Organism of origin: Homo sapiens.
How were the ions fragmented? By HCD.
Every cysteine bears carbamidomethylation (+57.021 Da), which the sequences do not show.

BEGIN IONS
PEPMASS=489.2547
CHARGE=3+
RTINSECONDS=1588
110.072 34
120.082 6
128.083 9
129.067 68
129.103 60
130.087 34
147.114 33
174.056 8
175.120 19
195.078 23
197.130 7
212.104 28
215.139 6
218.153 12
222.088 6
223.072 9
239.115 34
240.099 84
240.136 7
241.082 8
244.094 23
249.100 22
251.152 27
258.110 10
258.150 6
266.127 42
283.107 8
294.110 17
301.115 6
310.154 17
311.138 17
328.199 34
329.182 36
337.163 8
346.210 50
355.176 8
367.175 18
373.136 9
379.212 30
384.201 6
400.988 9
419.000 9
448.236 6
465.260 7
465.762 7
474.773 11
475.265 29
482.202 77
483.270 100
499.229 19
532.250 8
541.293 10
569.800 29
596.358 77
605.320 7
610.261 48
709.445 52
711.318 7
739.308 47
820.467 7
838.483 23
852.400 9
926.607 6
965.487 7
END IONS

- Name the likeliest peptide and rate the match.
  QQAGDQELLHQAK
Chance of being right: 0.99

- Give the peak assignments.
  110.072	immonium H
129.067	int(AG)
129.103	y1-H2O
130.087	y1-NH3
147.114	y1
218.153	y2
239.115	b2-H2O
240.099	b2-NH3
244.094	int(DQ)
251.152	int(LH)
258.110	int(QE)
266.127	int(HQ)
301.115	int(GDQ)
310.154	b3-H2O
311.138	b3-NH3
328.199	y3-H2O
329.182	y3-NH3
337.163	int(HQA)
346.210	y3
367.175	b4-H2O
373.136	int(DQE)
379.212	int(LHQ)
465.260	y4-H2O
474.773	y8-H2O^2
475.265	y8-NH3^2
482.202	b5-H2O
483.270	y4
541.293	y9^2
569.800	y10^2
596.358	y5
605.320	y11^2
610.261	b6-H2O
709.445	y6
739.308	b7-H2O
820.467	y7-H2O
838.483	y7
852.400	b8-H2O
965.487	b9-H2O

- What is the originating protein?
  Synapse-associated protein 1 (SYAP1, Q96A49), residues 43 to 55.